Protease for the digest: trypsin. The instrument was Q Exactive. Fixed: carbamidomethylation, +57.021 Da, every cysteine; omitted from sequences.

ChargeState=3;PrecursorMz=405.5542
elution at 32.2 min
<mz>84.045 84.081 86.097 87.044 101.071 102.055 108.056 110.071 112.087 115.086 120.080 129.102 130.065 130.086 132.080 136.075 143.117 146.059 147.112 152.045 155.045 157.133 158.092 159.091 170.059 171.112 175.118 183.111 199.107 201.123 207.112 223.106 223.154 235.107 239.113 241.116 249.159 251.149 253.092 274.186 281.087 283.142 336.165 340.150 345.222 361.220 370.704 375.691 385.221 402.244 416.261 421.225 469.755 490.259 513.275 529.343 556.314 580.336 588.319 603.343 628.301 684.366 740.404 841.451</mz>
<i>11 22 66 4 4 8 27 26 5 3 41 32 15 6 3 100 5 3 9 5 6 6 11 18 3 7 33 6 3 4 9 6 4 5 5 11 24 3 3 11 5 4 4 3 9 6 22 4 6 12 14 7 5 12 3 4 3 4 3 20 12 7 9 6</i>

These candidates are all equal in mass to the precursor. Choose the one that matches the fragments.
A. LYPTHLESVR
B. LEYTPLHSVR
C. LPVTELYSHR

Answer: A

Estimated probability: 0.99
Annotated peaks:
175.118: y1 +R
274.186: y2 +V
361.220: y3 +S
490.259: y4 +E
603.343: y5 +L
740.404: y6 +H
370.704: y6²⁺
841.451: y7 +T
421.225: y7²⁺
469.755: y8²⁺ +P
158.092: y1-NH3
249.159: a2
171.112: internal PT-CO
199.107: internal PT
223.154: internal HL-CO
239.113: internal TH
251.149: internal HL
336.165: internal PTH
84.045: imm. E-H2O
86.097: imm. L/I
102.055: imm. E
110.071: imm. H
112.087: imm. R-NH3
136.075: imm. Y
Another precursor seems to contribute: ALRDGDWQVR, 3+, precursor 405.88. Ions: y3 402.244, b5 513.275, y4 588.319, b6 628.301